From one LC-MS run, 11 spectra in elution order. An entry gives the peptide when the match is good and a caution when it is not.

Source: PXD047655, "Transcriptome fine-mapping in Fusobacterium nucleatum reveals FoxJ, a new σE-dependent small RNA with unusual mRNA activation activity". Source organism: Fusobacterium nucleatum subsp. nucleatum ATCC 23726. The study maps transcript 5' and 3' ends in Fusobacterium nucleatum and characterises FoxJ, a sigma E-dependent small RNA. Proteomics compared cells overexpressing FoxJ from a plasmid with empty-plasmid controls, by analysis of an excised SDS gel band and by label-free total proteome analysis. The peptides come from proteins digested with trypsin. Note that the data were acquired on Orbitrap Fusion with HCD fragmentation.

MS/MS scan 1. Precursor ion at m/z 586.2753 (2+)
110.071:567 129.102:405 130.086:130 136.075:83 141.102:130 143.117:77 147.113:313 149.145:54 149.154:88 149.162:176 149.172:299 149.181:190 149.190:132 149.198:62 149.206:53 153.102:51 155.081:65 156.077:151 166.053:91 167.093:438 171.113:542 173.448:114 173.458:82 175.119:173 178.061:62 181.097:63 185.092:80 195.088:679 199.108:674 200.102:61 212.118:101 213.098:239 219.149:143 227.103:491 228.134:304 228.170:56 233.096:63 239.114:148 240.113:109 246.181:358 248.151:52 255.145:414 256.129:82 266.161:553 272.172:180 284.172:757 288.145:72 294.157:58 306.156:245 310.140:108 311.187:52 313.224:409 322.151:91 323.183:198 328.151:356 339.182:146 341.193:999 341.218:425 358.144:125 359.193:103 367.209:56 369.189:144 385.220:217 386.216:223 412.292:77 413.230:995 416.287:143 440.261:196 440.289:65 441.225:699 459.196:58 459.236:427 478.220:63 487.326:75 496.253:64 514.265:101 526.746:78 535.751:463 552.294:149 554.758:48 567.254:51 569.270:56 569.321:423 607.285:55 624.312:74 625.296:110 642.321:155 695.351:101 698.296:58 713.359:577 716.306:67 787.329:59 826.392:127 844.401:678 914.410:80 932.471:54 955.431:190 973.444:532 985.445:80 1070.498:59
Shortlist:
1. TPEMAQETHK: 99%
Assignments: 110.071 (immonium H), 129.102 (y1-H2O), 130.086 (y1-NH3), 147.113 (y1), 171.113 (a2), 181.097 (b2-H2O), 199.108 (b2), 266.161 (y2-H2O), 284.172 (y2), 310.140 (b3-H2O), 328.151 (b3), 358.144 (internal PEM), 367.209 (y3-H2O), 385.220 (y3), 459.196 (b4), 478.220 (y8-H2O 2+), 496.253 (y4-H2O), 514.265 (y4), 526.746 (y9-H2O 2+), 535.751 (y9 2+), 624.312 (y5-H2O), 625.296 (y5-NH3), 642.321 (y5), 695.351 (y6-H2O), 713.359 (y6), 787.329 (b7), 826.392 (y7-H2O), 844.401 (y7), 955.431 (y8-H2O), 973.444 (y8), 1070.498 (y9)

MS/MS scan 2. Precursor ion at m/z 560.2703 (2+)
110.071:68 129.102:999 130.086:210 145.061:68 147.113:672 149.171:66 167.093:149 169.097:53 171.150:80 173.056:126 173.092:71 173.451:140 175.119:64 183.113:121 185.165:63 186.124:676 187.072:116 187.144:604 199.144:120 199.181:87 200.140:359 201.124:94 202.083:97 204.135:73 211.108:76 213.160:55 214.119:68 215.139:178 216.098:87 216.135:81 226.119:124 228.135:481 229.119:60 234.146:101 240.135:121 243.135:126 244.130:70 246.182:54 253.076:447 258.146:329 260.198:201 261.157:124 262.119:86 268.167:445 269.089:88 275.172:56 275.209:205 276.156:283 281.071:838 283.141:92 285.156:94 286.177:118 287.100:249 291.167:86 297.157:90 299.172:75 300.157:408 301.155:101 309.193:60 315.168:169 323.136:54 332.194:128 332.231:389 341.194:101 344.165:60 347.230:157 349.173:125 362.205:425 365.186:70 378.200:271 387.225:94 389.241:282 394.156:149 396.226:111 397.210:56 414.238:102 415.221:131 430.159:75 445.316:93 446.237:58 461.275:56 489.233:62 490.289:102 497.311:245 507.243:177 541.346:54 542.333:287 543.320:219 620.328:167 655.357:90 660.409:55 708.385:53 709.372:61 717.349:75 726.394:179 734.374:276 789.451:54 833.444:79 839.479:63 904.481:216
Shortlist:
1. N(+0.98)GNVNLESGSK: 98%
Assignments: 129.102 (y1-H2O), 130.086 (y1-NH3), 145.061 (a2), 147.113 (y1), 173.056 (b2), 216.135 (y2-H2O), 234.146 (y2), 269.089 (b3-H2O), 287.100 (b3), 291.167 (y3), 378.200 (y4), 489.233 (y5-H2O), 507.243 (y5), 620.328 (y6), 717.349 (y7-NH3), 734.374 (y7), 833.444 (y8)

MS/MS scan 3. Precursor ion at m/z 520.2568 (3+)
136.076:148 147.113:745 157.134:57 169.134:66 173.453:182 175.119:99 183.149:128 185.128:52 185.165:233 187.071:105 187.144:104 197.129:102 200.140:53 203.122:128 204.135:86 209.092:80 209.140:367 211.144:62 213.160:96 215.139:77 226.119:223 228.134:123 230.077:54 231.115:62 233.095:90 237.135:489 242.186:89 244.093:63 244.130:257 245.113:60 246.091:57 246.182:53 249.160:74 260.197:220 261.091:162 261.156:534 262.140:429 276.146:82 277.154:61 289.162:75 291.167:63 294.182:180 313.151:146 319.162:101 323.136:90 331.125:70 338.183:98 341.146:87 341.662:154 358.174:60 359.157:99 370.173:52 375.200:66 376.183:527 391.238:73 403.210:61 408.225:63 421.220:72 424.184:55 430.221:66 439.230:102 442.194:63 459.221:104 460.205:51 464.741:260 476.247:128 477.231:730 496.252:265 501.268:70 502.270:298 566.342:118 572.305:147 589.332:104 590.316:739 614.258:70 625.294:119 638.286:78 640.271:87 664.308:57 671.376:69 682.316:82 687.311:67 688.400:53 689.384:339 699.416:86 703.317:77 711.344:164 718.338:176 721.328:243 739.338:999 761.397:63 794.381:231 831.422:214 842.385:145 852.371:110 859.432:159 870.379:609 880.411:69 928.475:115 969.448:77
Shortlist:
1. HVTTGEGGMVLTNN(+0.98)K: 70%
2. HVTTGEGGMVLTN(+0.98)NK: 25%
Localization is not certain.
Assignments, assuming the first: 147.113 (y1), 185.165 (internal VL-CO), 187.071 (internal GE), 187.144 (internal LT-CO), 197.129 (internal LT-H2O), 203.122 (internal MV-CO), 209.140 (a2), 213.160 (internal VL), 215.139 (internal LT), 230.077 (internal NN(+0.98)), 231.115 (internal MV), 237.135 (b2), 244.093 (internal GEG), 244.130 (y2-H2O), 245.113 (y2-NH3), 246.091 (internal GGM), 262.140 (y2), 313.151 (b6 2+), 331.125 (internal TNN(+0.98)), 338.183 (b3), 341.662 (b7 2+), 358.174 (y3-H2O), 359.157 (y3-NH3), 370.173 (b8 2+), 376.183 (y3), 421.220 (b4-H2O), 430.221 (y8-H2O 2+), 439.230 (b4), 459.221 (y4-H2O), 460.205 (y4-NH3), 477.231 (y4), 496.252 (b5), 572.305 (y5-H2O), 590.316 (y5), 625.294 (b6), 664.308 (b7-H2O), 671.376 (y6-H2O), 682.316 (b7), 689.384 (y6), 711.344 (a8), 721.328 (b8-H2O), 739.338 (b8), 842.385 (a9), 852.371 (b9-H2O), 859.432 (y8-H2O), 870.379 (b9), 969.448 (b10)

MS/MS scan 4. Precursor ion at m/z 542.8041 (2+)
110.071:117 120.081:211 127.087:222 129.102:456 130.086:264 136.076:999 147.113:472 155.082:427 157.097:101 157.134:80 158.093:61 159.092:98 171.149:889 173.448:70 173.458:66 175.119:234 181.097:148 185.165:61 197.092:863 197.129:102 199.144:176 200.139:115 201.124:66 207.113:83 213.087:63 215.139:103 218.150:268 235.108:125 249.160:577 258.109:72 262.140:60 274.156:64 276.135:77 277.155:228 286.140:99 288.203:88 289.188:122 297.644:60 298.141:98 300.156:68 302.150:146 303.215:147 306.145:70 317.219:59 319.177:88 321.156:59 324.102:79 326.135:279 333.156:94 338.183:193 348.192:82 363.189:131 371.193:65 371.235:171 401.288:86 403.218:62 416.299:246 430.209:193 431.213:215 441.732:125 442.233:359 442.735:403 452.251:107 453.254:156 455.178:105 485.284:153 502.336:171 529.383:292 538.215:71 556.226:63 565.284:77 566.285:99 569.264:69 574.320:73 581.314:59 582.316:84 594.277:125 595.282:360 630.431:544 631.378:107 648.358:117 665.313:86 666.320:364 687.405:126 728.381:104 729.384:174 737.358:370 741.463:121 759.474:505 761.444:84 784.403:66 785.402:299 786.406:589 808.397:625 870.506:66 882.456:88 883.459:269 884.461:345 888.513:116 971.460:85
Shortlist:
1. VN(-17.03)EETLLRK: 75%
2. something unlisted: 25%
Assignments: 129.102 (y1-H2O), 130.086 (y1-NH3), 147.113 (y1), 197.092 (b2), 298.141 (a3), 303.215 (y2), 326.135 (b3), 371.235 (y6-H2O 2+), 416.299 (y3), 455.178 (b4), 529.383 (y4), 538.215 (b5-H2O), 556.226 (b5), 630.431 (y5), 741.463 (y6-H2O), 759.474 (y6), 870.506 (y7-H2O), 888.513 (y7)

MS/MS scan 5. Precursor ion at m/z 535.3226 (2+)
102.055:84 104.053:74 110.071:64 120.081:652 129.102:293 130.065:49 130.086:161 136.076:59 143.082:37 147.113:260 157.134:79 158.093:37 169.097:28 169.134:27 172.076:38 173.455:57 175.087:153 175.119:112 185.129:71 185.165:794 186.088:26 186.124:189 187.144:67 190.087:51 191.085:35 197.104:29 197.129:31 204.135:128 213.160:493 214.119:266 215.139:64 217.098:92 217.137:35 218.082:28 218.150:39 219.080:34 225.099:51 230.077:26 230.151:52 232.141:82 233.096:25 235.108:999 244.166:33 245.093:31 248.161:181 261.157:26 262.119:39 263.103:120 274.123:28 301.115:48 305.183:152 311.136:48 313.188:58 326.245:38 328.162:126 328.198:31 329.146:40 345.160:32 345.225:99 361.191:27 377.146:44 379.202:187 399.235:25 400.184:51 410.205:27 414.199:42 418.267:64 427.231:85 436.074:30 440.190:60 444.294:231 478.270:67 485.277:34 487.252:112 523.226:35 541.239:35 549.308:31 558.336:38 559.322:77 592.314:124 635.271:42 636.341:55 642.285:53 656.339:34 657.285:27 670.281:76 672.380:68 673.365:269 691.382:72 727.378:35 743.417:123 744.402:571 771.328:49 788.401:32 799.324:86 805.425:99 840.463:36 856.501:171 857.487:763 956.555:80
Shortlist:
1. IVIANN(+0.98)VIGR: 90%
2. IVIAN(+0.98)NVIGR: 10%
Localization is not certain.
Assignments, assuming the first: 158.093 (y1-NH3), 175.119 (y1), 185.165 (a2), 213.160 (b2), 232.141 (y2), 301.115 (internal ANN(+0.98)), 326.245 (b3), 328.198 (y3-NH3), 329.146 (internal NN(+0.98)V), 345.225 (y3), 400.184 (internal ANN(+0.98)V), 414.199 (internal IANN(+0.98)), 444.294 (y4), 559.322 (y5), 656.339 (y6-NH3), 673.365 (y6), 727.378 (y7-NH3), 744.402 (y7), 840.463 (y8-NH3), 857.487 (y8), 956.555 (y9)

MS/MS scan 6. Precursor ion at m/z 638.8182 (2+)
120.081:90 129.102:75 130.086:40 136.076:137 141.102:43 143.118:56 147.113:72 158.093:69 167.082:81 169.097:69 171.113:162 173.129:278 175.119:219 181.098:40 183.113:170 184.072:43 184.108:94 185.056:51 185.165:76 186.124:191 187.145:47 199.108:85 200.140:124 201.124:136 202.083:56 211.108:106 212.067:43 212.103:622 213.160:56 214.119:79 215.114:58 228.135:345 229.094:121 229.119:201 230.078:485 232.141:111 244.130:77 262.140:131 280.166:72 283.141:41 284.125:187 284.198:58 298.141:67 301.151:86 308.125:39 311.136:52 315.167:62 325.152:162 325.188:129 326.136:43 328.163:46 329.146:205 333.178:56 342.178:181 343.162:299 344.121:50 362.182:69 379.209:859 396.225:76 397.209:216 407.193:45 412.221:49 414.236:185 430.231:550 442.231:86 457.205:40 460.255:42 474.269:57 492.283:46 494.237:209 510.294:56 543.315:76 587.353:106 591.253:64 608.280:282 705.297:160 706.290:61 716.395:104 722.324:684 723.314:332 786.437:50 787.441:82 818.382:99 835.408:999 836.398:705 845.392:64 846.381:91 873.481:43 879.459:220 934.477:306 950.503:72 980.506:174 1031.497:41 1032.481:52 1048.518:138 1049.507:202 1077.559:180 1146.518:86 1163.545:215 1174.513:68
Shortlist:
1. LNN(+0.98)VLNNDFGR: 80%
2. LN(+0.98)NVLNNDFGR: 15%
Localization is not certain.
Assignments, assuming the first: 120.081 (immonium F), 158.093 (y1-NH3), 175.119 (y1), 185.165 (internal VL-CO), 200.140 (a2), 202.083 (internal NN(+0.98)-CO), 211.108 (b2-NH3), 213.160 (internal VL), 215.114 (y2-NH3), 228.135 (b2), 229.094 (internal NN), 230.078 (internal NN(+0.98)), 232.141 (y2), 315.167 (a3), 325.152 (b3-H2O), 326.136 (b3-NH3), 329.146 (internal NN(+0.98)V), 342.178 (internal LNN), 343.162 (b3), 344.121 (internal NND), 362.182 (y3-NH3), 379.209 (y3), 414.236 (a4), 442.231 (b4), 457.205 (internal LNND), 494.237 (y4), 591.253 (y5-NH3), 608.280 (y5), 705.297 (y6-NH3), 722.324 (y6), 818.382 (y7-NH3), 835.408 (y7), 934.477 (y8), 1031.497 (y9-H2O), 1032.481 (y9-NH3), 1049.507 (y9), 1146.518 (y10-NH3), 1163.545 (y10)

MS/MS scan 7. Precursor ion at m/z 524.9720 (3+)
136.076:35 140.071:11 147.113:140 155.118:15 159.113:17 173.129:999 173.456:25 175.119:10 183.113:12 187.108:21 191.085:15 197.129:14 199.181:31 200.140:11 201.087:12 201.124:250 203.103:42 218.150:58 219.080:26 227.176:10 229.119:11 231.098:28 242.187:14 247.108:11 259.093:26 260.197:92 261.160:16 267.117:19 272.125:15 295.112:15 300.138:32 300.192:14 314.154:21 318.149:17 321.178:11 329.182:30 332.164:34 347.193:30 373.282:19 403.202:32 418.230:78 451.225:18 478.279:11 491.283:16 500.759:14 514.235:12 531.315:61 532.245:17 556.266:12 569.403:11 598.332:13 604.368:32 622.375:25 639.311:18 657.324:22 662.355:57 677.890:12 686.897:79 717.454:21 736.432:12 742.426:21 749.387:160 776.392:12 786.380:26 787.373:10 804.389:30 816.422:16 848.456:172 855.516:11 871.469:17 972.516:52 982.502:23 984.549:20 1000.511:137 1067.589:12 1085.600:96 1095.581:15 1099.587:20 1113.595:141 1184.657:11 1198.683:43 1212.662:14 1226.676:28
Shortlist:
1. TVEEIERFPVIIK: 99%
Assignments: 147.113 (y1), 173.129 (a2), 183.113 (b2-H2O), 197.129 (internal PV), 199.181 (internal II-CO), 201.124 (b2), 227.176 (internal II), 229.119 (internal VE), 231.098 (internal EE-CO), 242.187 (y2-H2O), 259.093 (internal EE), 260.197 (y2), 373.282 (y3), 569.403 (y5), 622.375 (y10 2+), 677.890 (y11-H2O 2+), 686.897 (y11 2+), 736.432 (y12 2+)

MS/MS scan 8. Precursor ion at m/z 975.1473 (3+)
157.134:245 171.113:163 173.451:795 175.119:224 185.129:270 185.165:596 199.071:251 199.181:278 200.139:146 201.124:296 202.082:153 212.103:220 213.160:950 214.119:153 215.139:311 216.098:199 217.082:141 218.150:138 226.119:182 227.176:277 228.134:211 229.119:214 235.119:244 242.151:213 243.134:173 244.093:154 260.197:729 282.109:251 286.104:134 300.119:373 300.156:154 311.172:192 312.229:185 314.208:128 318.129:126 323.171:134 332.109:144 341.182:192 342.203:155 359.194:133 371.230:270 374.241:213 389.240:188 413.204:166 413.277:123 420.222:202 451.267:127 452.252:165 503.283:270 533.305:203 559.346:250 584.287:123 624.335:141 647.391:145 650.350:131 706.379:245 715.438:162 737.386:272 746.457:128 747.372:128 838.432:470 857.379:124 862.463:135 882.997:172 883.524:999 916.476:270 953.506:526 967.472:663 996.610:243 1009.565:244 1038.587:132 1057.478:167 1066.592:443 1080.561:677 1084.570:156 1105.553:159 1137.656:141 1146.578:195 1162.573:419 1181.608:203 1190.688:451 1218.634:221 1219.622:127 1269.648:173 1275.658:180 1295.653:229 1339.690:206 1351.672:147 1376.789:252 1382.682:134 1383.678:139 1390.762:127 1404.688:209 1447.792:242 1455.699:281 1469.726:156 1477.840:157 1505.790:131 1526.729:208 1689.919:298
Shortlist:
1. DTTIYPNVTLQGNTEIGENSEILSGTR selected as M+1: 35%
2. DTTIYPN(+0.98)VTLQGNTEIGENSEILSGTR: 20%
3. DTTIYPNVTLQGN(+0.98)TEIGENSEILSGTR: 20%
4. DTTIYPNVTLQ(+0.98)GNTEIGENSEILSGTR: 10%
The extra dalton could be deamidation or an isotope peak.
Assignments, assuming the first: 175.119 (y1), 199.071 (b2-H2O), 217.082 (b2), 300.119 (b3-H2O), 318.129 (b3), 413.204 (b4-H2O), 420.222 (y4), 533.305 (y5), 862.463 (y8), 1105.553 (y10), 1162.573 (y11), 1275.658 (y12), 1404.688 (y13)

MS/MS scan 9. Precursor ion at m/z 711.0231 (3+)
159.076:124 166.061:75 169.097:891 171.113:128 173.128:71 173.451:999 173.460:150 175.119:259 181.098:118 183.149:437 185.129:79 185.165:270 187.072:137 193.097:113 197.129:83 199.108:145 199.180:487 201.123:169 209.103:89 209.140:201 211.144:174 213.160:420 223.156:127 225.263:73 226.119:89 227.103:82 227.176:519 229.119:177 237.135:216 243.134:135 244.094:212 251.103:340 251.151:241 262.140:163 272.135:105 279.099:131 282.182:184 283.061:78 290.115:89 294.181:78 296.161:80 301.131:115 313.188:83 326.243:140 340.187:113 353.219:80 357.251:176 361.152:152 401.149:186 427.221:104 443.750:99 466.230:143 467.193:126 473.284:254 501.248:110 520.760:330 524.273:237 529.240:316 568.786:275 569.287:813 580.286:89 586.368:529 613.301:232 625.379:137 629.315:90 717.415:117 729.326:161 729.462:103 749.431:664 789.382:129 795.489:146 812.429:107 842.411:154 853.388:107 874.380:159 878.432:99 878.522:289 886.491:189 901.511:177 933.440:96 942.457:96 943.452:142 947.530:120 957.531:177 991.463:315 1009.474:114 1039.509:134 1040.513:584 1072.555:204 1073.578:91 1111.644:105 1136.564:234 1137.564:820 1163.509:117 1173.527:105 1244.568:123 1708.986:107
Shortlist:
1. DYIHVMDLADAHYLALNR selected as M+1: 99%
Assignments: 175.119 (y1), 251.103 (a2), 272.135 (y2-NH3), 279.099 (b2), 443.750 (y7 2+), 473.284 (y4), 501.248 (a4), 529.240 (b4), 586.368 (y5), 749.431 (y6), 874.380 (b7), 886.491 (y7), 957.531 (y8), 1072.555 (y9), 1173.527 (b10), 1244.568 (b11)

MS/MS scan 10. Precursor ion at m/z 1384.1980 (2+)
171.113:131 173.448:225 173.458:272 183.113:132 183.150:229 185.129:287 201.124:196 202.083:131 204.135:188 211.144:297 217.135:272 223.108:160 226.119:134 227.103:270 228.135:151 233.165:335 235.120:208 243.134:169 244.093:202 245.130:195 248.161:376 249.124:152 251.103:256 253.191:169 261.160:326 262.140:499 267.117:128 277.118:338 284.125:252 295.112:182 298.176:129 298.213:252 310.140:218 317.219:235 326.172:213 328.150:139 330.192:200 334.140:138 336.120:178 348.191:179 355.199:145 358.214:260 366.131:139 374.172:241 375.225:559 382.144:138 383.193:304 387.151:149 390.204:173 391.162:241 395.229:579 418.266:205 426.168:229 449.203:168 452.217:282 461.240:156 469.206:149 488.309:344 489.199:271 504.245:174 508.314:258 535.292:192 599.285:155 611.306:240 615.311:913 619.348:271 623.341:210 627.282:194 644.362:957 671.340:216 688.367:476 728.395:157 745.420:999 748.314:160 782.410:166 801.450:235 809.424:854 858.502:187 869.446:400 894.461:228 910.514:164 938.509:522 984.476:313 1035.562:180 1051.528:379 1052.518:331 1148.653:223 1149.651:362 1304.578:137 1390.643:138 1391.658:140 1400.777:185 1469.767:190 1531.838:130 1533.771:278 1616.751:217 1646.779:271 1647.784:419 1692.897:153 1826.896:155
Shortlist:
1. FISLEN(+0.98)AYHGETIGALGVGDVDIFTK: 35%
2. FISLENAYHGETIGALGVGDVDIFTK selected as M+1: 10%
3. something unlisted: 55%
The extra dalton could be deamidation or an isotope peak.
Assignments, assuming the first: 233.165 (a2), 248.161 (y2), 261.160 (b2), 348.191 (b3), 395.229 (y3), 508.314 (y4), 623.341 (y5), 809.424 (y16-NH3 2+), 894.461 (y8)

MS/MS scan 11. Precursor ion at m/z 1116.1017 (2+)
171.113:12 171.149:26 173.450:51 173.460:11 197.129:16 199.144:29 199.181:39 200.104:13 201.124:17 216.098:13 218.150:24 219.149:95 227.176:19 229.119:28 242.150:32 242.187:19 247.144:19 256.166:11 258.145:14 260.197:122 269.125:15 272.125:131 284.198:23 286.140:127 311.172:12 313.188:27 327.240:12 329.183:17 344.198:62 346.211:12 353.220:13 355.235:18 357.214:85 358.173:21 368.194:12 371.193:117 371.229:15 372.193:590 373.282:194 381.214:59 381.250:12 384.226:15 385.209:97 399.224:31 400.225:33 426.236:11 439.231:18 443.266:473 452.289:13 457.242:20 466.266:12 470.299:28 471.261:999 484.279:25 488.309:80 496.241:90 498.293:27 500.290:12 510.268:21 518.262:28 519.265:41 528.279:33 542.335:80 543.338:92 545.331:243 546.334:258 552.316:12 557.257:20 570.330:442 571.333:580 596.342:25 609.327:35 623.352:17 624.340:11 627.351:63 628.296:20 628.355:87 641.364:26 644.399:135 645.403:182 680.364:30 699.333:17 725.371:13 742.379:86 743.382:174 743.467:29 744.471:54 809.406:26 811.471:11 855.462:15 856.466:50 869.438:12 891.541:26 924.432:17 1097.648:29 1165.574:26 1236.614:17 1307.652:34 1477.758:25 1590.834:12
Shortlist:
1. IGIASQALGIAAGALDEAIN(+0.98)YAK: 80%
2. something unlisted: 20%
Assignments: 171.113 (b2), 201.124 (y2-NH3), 218.150 (y2), 284.198 (b3), 327.240 (a4), 355.235 (b4), 381.214 (y3), 496.241 (y4), 542.335 (a6), 552.316 (b6-H2O), 570.330 (b6), 609.327 (y5), 623.352 (b7-H2O), 624.340 (b7-NH3), 641.364 (b7), 680.364 (y6), 809.406 (y7), 811.471 (b9), 924.432 (y8), 1165.574 (y11), 1236.614 (y12), 1307.652 (y13), 1477.758 (y15), 1590.834 (y16)